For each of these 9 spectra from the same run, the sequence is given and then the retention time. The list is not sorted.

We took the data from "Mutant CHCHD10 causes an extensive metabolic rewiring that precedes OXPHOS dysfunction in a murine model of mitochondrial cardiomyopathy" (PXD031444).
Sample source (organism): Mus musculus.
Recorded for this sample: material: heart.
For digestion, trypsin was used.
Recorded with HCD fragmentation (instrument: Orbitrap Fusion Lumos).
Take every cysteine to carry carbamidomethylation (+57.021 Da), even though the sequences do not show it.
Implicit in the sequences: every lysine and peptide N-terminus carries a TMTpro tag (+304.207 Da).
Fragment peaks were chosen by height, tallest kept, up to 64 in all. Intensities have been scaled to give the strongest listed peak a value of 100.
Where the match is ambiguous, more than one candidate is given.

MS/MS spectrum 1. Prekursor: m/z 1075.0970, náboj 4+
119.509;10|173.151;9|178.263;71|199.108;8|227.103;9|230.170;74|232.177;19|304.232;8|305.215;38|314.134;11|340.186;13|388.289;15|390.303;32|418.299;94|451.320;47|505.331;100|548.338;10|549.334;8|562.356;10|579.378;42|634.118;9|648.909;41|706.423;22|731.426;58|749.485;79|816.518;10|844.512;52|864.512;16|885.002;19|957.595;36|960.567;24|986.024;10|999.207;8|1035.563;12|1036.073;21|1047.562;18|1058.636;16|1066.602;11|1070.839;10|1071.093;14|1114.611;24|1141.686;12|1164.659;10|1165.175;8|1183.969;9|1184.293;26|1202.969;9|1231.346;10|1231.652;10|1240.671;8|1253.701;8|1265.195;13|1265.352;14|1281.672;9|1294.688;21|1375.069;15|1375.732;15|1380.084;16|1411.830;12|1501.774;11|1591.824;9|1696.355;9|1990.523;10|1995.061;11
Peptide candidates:
#1 LSPELLTTGSFETKDVSDIEDDKDGIQK | high, 99%
Labelled peaks: 451.320 y_1+; 579.378 y_2+; 749.485 y_4+; 864.512 y_5+; 648.909 y_6++; 1411.830 y_7+; 706.423 y_7++; 885.002 y_10++; 986.024 y_12++; 1035.563 y_13++; 418.299 b_1+; 505.331 b_2+; 731.426 b_4+; 844.512 b_5+; 957.595 b_6+; 1058.636 b_7+; 1114.611 b_15++; 562.356 y_2-NH3+; 1141.686 b_8-H2O+; 390.303 a_1+; 816.518 a_5+; 1070.839 precursor-NH3++++; 199.108 internal-PE-CO; 227.103 internal-PE; 314.134 internal-SPE; 340.186 internal-PEL; 548.338 internal-KD; 305.215 cleaved tag; 1036.073 y_13++ isotope; 1071.093 precursor-NH3++++ isotope
Elution time: 83.8 minutes

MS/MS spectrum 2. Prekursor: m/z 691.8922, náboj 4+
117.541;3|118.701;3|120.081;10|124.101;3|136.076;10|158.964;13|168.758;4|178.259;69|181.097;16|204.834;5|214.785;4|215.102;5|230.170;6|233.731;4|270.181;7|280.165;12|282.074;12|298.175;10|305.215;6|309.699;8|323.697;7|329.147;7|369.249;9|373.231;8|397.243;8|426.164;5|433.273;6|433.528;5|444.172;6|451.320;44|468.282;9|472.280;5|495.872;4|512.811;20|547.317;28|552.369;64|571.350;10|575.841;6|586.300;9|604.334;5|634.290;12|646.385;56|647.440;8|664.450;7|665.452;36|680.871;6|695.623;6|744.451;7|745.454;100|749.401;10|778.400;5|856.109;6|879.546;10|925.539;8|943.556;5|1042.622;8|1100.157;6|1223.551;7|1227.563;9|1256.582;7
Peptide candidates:
#1 QNVVPTVVAVGGDVDMDVLTK | high, 99%
Labelled peaks: 451.320 y_1+; 552.369 y_2+; 665.452 y_3+; 879.546 y_5+; 433.273 b_1+; 547.317 b_2+; 646.385 b_3+; 745.454 b_4+; 943.556 b_6+; 1042.622 b_7+; 647.440 y_3-H2O+; 604.334 y_8-NH3++; 925.539 b_6-H2O+; 215.102 internal-DV; 270.181 internal-VVA; 280.165 internal-VPT-H2O; 298.175 internal-VPT; 329.147 internal-VGGD; 369.249 internal-VVAV; 397.243 internal-VVPT; 468.282 internal-PTVVA; 305.215 cleaved tag
Elution time: 94.8 minutes

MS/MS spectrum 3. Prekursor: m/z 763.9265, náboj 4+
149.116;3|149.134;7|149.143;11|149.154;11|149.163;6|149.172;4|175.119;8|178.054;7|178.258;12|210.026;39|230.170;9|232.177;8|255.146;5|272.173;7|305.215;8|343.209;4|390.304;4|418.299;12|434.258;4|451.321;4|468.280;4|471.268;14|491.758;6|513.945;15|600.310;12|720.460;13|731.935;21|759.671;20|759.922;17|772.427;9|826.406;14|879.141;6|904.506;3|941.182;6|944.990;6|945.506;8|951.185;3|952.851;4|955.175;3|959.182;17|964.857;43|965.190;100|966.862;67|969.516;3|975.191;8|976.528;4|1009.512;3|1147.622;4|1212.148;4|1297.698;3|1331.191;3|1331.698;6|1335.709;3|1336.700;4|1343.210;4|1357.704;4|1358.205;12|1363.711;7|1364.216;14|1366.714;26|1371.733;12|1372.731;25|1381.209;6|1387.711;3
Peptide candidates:
#1 LANKEESEKERPEEQAPR | high, 99%
Labelled peaks: 175.119 y_1+; 272.173 y_2+; 343.209 y_3+; 471.268 y_4+; 600.310 y_5+; 826.406 y_7+; 491.758 y_8++; 772.427 y_10++; 944.990 y_13++; 1009.512 y_14++; 879.141 y_17+++; 418.299 b_1+; 255.146 y_2-NH3+; 390.304 a_1+; 759.671 precursor-NH3++++; 305.215 cleaved tag; 759.922 precursor-NH3++++ isotope
Elution time: 25.1 minutes

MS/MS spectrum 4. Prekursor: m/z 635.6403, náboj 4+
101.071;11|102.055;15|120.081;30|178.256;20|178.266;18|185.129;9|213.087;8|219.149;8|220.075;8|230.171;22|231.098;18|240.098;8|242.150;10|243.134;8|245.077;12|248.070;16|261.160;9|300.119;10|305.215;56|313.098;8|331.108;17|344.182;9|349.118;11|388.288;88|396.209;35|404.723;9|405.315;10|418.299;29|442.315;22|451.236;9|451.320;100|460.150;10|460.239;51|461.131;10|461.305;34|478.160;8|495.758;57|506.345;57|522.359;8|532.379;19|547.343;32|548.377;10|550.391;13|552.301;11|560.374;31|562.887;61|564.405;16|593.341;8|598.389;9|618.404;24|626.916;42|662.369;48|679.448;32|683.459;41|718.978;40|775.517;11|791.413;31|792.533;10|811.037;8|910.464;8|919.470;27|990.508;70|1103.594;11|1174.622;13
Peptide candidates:
#1 IEDEQALALQLQKK | high, 99%
Labelled peaks: 451.320 y_1+; 442.315 y_2++; 506.345 y_3++; 562.887 y_4++; 626.916 y_5++; 683.459 y_6++; 718.978 y_7++; 775.517 y_8++; 811.037 y_9++; 418.299 b_1+; 547.343 b_2+; 662.369 b_3+; 791.413 b_4+; 919.470 b_5+; 990.508 b_6+; 1103.594 b_7+; 1174.622 b_8+; 618.404 y_5-NH3++; 185.129 internal-AL; 242.150 internal-LQ; 245.077 internal-ED; 101.071 imm(Q); 102.055 imm(E); 305.215 cleaved tag
Elution time: 69.8 minutes

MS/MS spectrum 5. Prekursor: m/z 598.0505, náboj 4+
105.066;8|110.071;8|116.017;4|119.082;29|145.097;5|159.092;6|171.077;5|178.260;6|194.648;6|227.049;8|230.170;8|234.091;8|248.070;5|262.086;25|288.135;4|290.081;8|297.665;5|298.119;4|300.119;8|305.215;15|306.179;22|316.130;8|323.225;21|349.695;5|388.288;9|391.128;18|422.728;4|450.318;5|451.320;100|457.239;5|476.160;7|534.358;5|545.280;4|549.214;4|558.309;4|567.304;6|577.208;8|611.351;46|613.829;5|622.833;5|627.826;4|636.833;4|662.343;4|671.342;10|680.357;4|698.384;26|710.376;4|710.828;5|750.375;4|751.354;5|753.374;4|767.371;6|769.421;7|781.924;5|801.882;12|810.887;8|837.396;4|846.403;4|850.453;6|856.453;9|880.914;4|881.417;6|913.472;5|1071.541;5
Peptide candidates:
#1 TCEWIHDSSLSASCK | high, 99%
Labelled peaks: 451.320 y_1+; 611.351 y_2+; 306.179 y_2++; 698.384 y_3+; 349.695 y_3++; 769.421 y_4+; 856.453 y_5+; 881.417 b_4+; 710.828 b_9++; 767.371 b_10++; 810.887 b_11++; 846.403 b_12++; 297.665 y_2-NH3++; 801.882 b_11-H2O++; 837.396 b_12-H2O++; 880.914 b_13-H2O++; 248.070 internal-SC; 262.086 internal-CE-CO; 288.135 internal-EW-CO; 290.081 internal-CE; 298.119 internal-EW-H2O; 316.130 internal-EW; 476.160 internal-CEW; 110.071 imm(H); 159.092 imm(W); 305.215 cleaved tag
Elution time: 41.2 minutes

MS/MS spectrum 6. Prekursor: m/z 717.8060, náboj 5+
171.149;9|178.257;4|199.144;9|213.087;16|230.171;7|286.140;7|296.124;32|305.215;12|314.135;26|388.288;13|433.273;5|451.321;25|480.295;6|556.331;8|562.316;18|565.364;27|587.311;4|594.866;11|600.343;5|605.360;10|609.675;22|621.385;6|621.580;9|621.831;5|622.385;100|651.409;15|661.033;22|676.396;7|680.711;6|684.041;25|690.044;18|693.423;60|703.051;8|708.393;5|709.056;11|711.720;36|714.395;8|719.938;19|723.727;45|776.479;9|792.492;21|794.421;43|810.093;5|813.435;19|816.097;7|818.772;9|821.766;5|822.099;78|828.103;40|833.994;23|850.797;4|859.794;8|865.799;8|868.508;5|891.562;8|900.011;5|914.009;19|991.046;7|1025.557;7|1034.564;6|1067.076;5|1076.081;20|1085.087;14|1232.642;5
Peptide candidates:
#1 QEPPKIHLDCPGSTPDTIVVVAGNK | high, 99%
Labelled peaks: 451.321 y_1+; 565.364 y_2+; 622.385 y_3+; 693.423 y_4+; 792.492 y_5+; 891.562 y_6+; 433.273 b_1+; 562.316 b_2+; 594.866 b_5++; 651.409 b_6++; 719.938 b_7++; 480.295 b_7+++; 776.479 b_8++; 833.994 b_9++; 556.331 b_9+++; 914.009 b_10++; 609.675 b_10+++; 991.046 b_12++; 661.033 b_12+++; 1034.564 b_13++; 690.044 b_13+++; 1085.087 b_14++; 723.727 b_14+++; 794.421 b_16+++; 828.103 b_17+++; 865.799 b_18+++; 605.360 y_3-NH3+; 676.396 y_4-NH3+; 1025.557 b_13-H2O++; 1076.081 b_14-H2O++; 1232.642 b_17-H2O++; 714.395 precursor-NH3^5; 171.149 internal-VV-CO; 199.144 internal-VV; 213.087 internal-PD; 286.140 internal-STP; 296.124 internal-TPD-H2O; 314.135 internal-TPD; 305.215 cleaved tag
Elution time: 64.6 minutes

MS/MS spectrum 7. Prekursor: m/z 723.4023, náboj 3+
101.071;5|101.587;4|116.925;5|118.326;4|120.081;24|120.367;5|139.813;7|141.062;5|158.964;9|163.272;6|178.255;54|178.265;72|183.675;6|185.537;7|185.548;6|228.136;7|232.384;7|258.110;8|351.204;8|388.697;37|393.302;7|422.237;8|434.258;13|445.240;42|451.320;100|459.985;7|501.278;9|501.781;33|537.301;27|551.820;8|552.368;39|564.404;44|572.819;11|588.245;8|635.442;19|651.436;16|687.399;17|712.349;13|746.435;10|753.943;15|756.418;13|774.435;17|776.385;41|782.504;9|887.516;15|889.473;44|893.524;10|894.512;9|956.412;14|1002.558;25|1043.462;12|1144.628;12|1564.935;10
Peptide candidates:
#1 GEGGNGLLAAMEEAIK | high, 98%
Labelled peaks: 451.320 y_1+; 564.404 y_2+; 635.442 y_3+; 893.524 y_5+; 776.385 b_6+; 889.473 b_7+; 1002.558 b_8+; 1144.628 b_10+
Elution time: 101.8 minutes

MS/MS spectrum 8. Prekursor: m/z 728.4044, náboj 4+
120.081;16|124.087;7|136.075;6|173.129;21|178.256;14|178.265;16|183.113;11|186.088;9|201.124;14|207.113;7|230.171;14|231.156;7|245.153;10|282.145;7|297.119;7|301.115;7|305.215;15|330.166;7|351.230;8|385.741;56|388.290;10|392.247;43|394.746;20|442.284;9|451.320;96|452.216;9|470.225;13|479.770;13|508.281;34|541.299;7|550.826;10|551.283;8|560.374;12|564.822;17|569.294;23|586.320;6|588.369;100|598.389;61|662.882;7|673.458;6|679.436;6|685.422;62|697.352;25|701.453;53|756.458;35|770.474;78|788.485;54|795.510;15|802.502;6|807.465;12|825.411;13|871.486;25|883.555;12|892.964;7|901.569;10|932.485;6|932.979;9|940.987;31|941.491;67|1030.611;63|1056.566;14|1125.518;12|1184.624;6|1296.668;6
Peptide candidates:
#1 SPVISIEPPSSTVQQGQDASFK | fairly high, 90%
Labelled peaks: 451.320 y_1+; 598.389 y_2+; 685.422 y_3+; 756.458 y_4+; 871.486 y_5+; 1056.566 y_7+; 1184.624 y_8+; 940.987 y_15++; 392.247 b_1+; 588.369 b_3+; 701.453 b_4+; 788.485 b_5+; 901.569 b_6+; 1030.611 b_7+; 770.474 b_5-H2O+; 883.555 b_6-H2O+; 560.374 a_3+; 673.458 a_4+; 173.129 internal-IS-CO; 183.113 internal-IS-H2O; 186.088 internal-QG; 201.124 internal-IS; 282.145 internal-PPS; 301.115 internal-GQD; 330.166 internal-SIE; 470.225 internal-PPSST; 569.294 internal-PPSSTV; 120.081 imm(F); 305.215 cleaved tag; 941.491 y_15++ isotope
Elution time: 70.8 minutes

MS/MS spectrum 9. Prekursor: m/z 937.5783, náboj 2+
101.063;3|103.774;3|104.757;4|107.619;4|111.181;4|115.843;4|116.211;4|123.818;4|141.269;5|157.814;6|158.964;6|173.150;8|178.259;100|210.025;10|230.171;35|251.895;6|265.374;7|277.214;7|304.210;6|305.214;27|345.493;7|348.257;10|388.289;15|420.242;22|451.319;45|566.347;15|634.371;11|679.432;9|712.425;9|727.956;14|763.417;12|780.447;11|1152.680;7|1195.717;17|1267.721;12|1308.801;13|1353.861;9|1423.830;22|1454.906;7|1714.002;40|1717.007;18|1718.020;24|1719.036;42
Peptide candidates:
#1 DTLEKIDK | high, 99%
Labelled peaks: 451.319 y_1+; 566.347 y_2+; 679.432 y_3+; 1353.861 y_6+; 1454.906 y_7+; 727.956 y_7++; 420.242 b_1+; 634.371 b_3+; 763.417 b_4+; 1195.717 b_5+; 1308.801 b_6+; 1423.830 b_7+; 712.425 b_7++; 305.214 cleaved tag
Elution time: 46.5 minutes